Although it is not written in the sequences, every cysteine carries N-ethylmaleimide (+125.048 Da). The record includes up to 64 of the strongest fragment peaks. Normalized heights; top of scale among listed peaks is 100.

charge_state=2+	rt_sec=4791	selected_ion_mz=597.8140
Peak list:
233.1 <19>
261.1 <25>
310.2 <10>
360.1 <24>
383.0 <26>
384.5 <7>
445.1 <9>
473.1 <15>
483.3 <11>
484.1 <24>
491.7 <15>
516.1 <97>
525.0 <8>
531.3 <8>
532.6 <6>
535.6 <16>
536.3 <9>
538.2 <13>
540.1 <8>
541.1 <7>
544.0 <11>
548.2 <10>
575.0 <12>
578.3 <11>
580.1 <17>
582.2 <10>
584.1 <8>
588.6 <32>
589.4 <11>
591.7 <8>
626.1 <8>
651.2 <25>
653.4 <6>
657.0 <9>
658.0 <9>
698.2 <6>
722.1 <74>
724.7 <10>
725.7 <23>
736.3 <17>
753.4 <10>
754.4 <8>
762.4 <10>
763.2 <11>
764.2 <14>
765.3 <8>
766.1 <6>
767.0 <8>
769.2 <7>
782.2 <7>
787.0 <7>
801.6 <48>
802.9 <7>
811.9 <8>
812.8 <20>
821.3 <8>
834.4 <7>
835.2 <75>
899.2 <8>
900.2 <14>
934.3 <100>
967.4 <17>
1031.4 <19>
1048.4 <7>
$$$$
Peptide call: YPVLAICYK
How sure: almost certain
PTMs: only the fixed ones; Formula: C58H87N11O14S; Theoretical neutral mass: 1193.6155 Da; Precursor error: -1.7 ppm; Backbone bonds with an ion: 8 of 8; Observed mass: 1193.613 Da; Order taken from the database: none
Peak labels: 233.1: a2, 261.1: b2, 310.2: y2, 360.1: b3, 473.1: b4, 516.1: y8^2+, 538.2: y3, 588.6: p-H2O^2+, 651.2: y4, 722.1: y5, 835.2: y6, 934.3: y7, 1031.4: y8, 1048.4: b8

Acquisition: enzyme=trypsin. For these measurements the instrument was Orbitrap Fusion Lumos and fragmentation was done by CID. Low-resolution MS/MS; allow 0.5 m/z on fragment masses.